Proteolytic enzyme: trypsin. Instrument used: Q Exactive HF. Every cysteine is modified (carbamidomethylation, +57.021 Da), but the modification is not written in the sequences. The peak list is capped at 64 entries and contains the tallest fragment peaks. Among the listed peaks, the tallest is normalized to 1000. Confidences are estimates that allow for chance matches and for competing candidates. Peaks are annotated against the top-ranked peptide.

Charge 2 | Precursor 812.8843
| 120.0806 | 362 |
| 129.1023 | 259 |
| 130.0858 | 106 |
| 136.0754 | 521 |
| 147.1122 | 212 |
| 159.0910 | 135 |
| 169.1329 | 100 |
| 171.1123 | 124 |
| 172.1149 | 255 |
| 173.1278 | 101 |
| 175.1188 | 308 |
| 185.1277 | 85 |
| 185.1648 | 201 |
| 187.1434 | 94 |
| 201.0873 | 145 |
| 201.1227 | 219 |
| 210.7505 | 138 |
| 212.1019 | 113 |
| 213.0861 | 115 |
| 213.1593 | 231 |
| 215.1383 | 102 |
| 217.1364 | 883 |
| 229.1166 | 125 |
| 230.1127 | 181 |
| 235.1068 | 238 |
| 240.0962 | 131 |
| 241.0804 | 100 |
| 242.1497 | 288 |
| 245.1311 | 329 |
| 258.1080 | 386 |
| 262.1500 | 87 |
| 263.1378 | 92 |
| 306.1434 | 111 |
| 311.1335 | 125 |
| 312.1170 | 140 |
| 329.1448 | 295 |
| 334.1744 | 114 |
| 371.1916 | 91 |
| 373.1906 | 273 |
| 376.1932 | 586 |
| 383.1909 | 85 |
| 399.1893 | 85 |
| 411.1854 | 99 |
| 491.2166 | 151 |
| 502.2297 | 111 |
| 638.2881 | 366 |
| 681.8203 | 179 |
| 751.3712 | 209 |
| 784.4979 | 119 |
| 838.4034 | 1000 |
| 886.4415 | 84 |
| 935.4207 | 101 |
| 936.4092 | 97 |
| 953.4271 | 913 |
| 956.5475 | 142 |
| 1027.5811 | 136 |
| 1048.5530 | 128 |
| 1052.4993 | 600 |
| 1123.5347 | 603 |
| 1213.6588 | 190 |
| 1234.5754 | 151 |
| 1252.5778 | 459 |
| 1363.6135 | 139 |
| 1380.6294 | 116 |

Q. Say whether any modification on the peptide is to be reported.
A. None.

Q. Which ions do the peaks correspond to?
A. immonium F 120.0806; internal-AV 171.1123; internal-SL-CO 173.1278; y1 175.1188; internal-EA 201.0873; internal-SL 201.1227; a2 217.1364; internal-QE-CO 230.1127; internal-QE-H2O 240.0962; internal-LQ 242.1497; b2 245.1311; internal-QE 258.1080; y2 262.1500; internal-QEA-H2O 311.1335; internal-QEA 329.1448; internal-LQE 371.1916; b3 373.1906; y3 376.1932; y4 491.2166; b4 502.2297; y5 638.2881; y12-H2O^2 681.8203; y6 751.3712; y7 838.4034; y8-H2O 935.4207; y8-NH3 936.4092; y8 953.4271; y9 1052.4993; y10 1123.5347; y11-H2O 1234.5754; y11 1252.5778; b12 1363.6135; y12 1380.6294

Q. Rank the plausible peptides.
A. MLQEAVDSLFDNSR (confidence 99%)

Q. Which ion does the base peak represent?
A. Peak at m/z 838.4034, assigned y7: the last 7 residues (SLFDNSR), charge 1+.